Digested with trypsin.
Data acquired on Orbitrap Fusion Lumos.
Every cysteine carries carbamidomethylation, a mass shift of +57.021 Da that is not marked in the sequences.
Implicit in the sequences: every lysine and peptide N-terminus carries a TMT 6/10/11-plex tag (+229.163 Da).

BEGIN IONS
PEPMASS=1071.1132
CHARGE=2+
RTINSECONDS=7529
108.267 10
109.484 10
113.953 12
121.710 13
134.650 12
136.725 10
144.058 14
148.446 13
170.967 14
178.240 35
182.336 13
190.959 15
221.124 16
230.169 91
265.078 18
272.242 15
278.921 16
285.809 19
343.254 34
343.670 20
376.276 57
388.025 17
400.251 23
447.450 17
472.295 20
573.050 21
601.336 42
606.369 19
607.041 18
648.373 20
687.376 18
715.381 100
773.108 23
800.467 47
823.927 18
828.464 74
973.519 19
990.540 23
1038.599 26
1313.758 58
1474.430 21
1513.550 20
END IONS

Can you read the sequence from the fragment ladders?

Precursor at m/z 1071.1132 and 2+, hence neutral mass 2140.212 Da.

y ions read from the C-terminal end; the starting point is water plus a proton (19.018):
y1 376.276: +357.258 = K(+229.16)
y3 606.369: +230.093 = tentatively E + T, or M + V, order unknown
y? 990.540: +384.171 = residues left unassigned
y? 1313.758: +323.218 = residues left unassigned
From the last y ion to the whole peptide (MH+): 827.46 = residues left unassigned

b ladder as read from the N-terminus, with a proton (1.007) as the base:
b1 343.254: +342.247 = L/I with the terminal +229.16
b2 472.295: +129.041 = E
b3 601.336: +129.041 = E
b4 715.381: +114.045 = N
b5 828.464: +113.083 = L/I
b7 1038.599: +210.135 = tentatively L/I + P, order unknown

Given the precursor mass, the b ion at 1038.599 and the y ion at 990.540 break bonds that are 113.09 apart: L/I

That gives LEENL[210.135 Da]L[384.171 Da][230.093 Da]K; these steps do not settle the rest. I and L are not distinguished.

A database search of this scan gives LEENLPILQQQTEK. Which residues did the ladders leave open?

210.135 = PI (calculated 210.137)
384.171 = QQQ (calculated 384.176)
230.093 = TE (calculated 230.090)
Calculated mass 2140.215 Da; observed 2140.212 Da.

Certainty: 99%
Identified fragments: cleaved tag at 230.169, b1 at 343.254, y1 at 376.276, b2 at 472.295, b3 at 601.336, y3 at 606.369, y9-H2O++ at 648.373, b4 at 715.381, a5 at 800.467, b5 at 828.464, y6-NH3 at 973.519, y6 at 990.540, b7 at 1038.599, y9 at 1313.758